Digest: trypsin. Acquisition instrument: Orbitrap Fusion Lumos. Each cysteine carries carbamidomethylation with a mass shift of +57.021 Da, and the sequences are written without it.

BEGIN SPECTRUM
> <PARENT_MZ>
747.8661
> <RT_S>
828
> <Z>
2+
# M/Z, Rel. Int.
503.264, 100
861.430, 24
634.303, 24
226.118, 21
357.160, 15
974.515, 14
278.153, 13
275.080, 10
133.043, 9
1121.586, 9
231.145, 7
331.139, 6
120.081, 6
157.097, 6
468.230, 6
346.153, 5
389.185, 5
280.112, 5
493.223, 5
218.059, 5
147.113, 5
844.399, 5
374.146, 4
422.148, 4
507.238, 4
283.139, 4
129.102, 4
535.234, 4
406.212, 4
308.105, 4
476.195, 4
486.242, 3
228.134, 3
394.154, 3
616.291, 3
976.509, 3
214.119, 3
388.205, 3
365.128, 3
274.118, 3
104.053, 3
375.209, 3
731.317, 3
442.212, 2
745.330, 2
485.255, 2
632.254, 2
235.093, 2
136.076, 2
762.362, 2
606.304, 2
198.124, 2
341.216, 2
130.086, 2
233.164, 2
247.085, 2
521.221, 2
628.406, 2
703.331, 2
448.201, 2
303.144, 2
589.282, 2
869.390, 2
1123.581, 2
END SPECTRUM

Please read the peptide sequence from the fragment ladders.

With m/z 747.8661 and charge 2+, the precursor has a neutral mass of 1493.718 Da.

The y-ion series, read from the C-terminus, with a start of 19.018 (water plus a proton):
y1 147.113: +128.095 = K
y2 278.153: +131.040 = M
y3 406.212: +128.059 = Q
y4 503.264: +97.052 = P
y? 974.515: +471.251 = residues left unassigned
y? 1121.586: +147.071 = F
What is left from the last y ion to MH+: 373.14 = residues left unassigned

Stepping through the b ions from the N-terminus, beginning from a proton (1.007):
b? 157.097: +156.090 = possibly R, or G + V (order not shown)
b? 214.119: +57.022 = G
b? 374.146: +160.027 = C(+57.02)
b? 521.221: +147.075 = F
b? 634.303: +113.082 = L/I
b? 861.430: +227.127 = possibly A + R, or L/I + N, or Q + V (order not shown)

Across the two ladders, b 861.430 to the complement of y 503.264: 131.04 = M

Partial sequence: (156.090 Da)GCFL(227.127 Da)MPQMK. L stands for leucine or isoleucine, which have the same mass.

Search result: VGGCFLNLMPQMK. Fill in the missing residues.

- VG: calculated 156.090, observed 156.090
- NL: calculated 227.127, observed 227.127
Whole peptide: calculated 1493.719 Da, measured 1493.718.

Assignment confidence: almost certain, 99%
Peak identities:
y1 147.113
y2 278.153
y3 406.212
y4 503.264
y8 974.515
y9 1121.586
b2 157.097
b3 214.119
b4 374.146
b5 521.221
b6 634.303
b8 861.430
y1-NH3 130.086
y3-NH3 389.185
y4-H2O 485.255
y4-NH3 486.242
b6-H2O 616.291
b7-NH3 731.317
b8-NH3 844.399
a2 129.102
a4 346.153
a5 493.223
a6 606.304
int. PQ-CO 198.124
int. GC 218.059
int. PQ 226.118
int. LN 228.134
int. GGC 275.080
int. CF-CO 280.112
int. CF 308.105
int. LNL 341.216
int. MPQ 357.160
int. GCF 365.128
int. GGCF 422.148
int. CFLN 535.234
imm. M 104.053
imm. F 120.081
imm. C(cam) 133.043